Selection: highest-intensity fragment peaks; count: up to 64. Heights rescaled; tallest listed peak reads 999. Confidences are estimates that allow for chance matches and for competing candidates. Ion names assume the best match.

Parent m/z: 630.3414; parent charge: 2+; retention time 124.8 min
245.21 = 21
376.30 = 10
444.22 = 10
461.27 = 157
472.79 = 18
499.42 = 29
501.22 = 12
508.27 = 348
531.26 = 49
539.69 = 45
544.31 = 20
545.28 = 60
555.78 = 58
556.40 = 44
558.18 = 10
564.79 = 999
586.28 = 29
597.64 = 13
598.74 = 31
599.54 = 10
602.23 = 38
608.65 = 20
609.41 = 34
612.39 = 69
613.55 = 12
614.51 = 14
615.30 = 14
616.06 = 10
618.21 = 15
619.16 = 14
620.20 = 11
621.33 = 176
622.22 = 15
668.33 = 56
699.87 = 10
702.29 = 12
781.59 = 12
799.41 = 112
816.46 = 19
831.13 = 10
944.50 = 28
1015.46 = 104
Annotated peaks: 245.21 (y2), 461.27 (b3), 621.33 (precursor-H2O^2), 799.41 (y8), 816.46 (b7), 944.50 (b8), 1015.46 (b9)
Proposed peptide: [TMT6plex]-SGSPGSNQALL (prob. 0.99)
Formula: C50[13C]4H91N14[15N]O19
Precursor mass error: -3.0 ppm
Backbone bonds with an ion: 4 of 10
Organism: Rattus norvegicus
Termini: one end was not made by the enzyme
Order not shown by the fragments: S1-S3, P4-N7

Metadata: Taxonomy: Rattus norvegicus. Experimental condition: strain: Han Wistar (RjHan:WI); time: 12 weeks on diet; diet: CDAA and CSAA animals mixed in one TMT plex. The proteins were cleaved with trypsin. Instrument: Orbitrap Fusion Lumos, CID. Expect fragment mass errors of up to 0.5 m/z.